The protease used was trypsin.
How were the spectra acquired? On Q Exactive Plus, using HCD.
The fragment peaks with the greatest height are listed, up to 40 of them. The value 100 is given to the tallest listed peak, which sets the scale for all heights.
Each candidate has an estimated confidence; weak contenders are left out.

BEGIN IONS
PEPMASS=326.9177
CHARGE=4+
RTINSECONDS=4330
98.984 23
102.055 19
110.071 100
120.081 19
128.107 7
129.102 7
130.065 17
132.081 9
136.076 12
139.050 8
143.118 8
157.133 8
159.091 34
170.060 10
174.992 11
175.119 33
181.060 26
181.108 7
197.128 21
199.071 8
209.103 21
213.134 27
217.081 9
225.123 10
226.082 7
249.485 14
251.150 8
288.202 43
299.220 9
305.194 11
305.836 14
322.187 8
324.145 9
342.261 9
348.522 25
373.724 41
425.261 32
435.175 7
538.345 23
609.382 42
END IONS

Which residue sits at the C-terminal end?
R, arginine.

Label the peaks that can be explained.
immonium E 102.055; immonium H 110.071; immonium W 159.091; y1 175.119; internal HA-CO 181.108; internal HA 209.103; y3 2+ 213.134; b2-H2O 226.082; y6 3+ 249.485; internal LH 251.150; y2 288.202; y5 2+ 305.194; internal HAL 322.187; internal WH 324.145; y6 2+ 373.724; y3 425.261; y4 538.345; y5 609.382

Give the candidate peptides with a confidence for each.
QDEWHALHLR
Posterior probability: 0.99

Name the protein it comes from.
Transmembrane protein 178B (Tmem178b, A0A5F8MQ13), residues 159 to 168.

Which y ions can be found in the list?
y1, y2, y3, y4, y5 and y6.

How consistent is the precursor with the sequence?
With a calculated m/z of 326.9178, the error comes to -0.4 ppm.

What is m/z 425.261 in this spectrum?
The peak at m/z 425.261 is assigned to y3, which represents the last 3 residues (HLR), charge 1+.